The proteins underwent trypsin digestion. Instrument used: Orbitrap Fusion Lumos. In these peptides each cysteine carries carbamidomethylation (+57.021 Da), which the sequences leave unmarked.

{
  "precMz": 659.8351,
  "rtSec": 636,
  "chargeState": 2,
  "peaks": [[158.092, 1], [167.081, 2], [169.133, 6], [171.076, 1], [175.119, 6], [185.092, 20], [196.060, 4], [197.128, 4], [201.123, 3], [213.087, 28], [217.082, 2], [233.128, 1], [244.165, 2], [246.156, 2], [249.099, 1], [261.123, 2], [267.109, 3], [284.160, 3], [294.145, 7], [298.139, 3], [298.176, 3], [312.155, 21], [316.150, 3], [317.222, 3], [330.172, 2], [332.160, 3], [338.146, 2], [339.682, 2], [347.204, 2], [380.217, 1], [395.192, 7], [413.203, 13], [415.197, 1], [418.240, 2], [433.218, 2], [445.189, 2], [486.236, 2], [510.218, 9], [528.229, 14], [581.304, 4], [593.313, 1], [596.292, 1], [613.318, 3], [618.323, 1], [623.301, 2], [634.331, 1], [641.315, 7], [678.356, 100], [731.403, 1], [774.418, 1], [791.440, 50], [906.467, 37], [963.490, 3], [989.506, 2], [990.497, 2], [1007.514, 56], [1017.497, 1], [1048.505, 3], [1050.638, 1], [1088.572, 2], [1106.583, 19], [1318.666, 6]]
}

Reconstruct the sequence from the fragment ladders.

The precursor appears at m/z 659.8351 with charge 2+; its neutral mass is 1317.656 Da.

y series | from C-terminus | start H2O + H+ (19.018):
y1 175.119: +156.101 = R
y2 246.156: +71.037 = A
y3 347.204: +101.048 = T
y4 418.240: +71.036 = A
y5 581.304: +163.064 = Y
y6 678.356: +97.052 = P
y7 791.440: +113.084 = L/I
y8 906.467: +115.027 = D
y9 1007.514: +101.047 = T
y10 1106.583: +99.069 = V
From the last y ion to the whole peptide (MH+): 212.08 = a gap that may be D + P (this step gives no order)

b series read N-terminus first; origin at a proton (1.007):
b2 213.087: +212.080 = a gap that may be D + P (this step gives no order)
b3 312.155: +99.068 = V
b4 413.203: +101.048 = T
b5 528.229: +115.026 = D
b6 641.315: +113.086 = L/I

Partial sequence: {212.080}VTDLPYATAR. Leu and Ile weigh the same, so both are written L.

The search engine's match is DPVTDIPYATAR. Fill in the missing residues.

212.080 = DP (calculated 212.080)
Peptide mass: 1317.656 Da (calculated).

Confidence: secure
Peak annotations:
ion	m/z
y(1)-NH3	158.092
internal-PV-CO	169.133
y(1)	175.119
a(2)	185.092
internal-PV	197.128
internal-VT	201.123
b(2)	213.087
internal-TD	217.082
internal-PY-CO	233.128
y(2)	246.156
internal-PY	261.123
a(3)	284.160
b(3)-H2O	294.145
internal-VTD-H2O	298.139
internal-PVT	298.176
b(3)	312.155
internal-VTD	316.150
internal-PYA	332.160
y(6)²⁺	339.682
y(3)	347.204
b(4)-H2O	395.192
b(4)	413.203
y(4)	418.240
b(5)-H2O	510.218
b(5)	528.229
y(5)	581.304
y(11)-H2O²⁺	593.313
a(6)	613.318
b(6)-H2O	623.301
b(6)	641.315
y(6)	678.356
y(7)-NH3	774.418
y(7)	791.440
y(8)	906.467
y(9)-H2O	989.506
y(9)-NH3	990.497
y(9)	1007.514
y(10)-H2O	1088.572
y(10)	1106.583
precursor	1318.666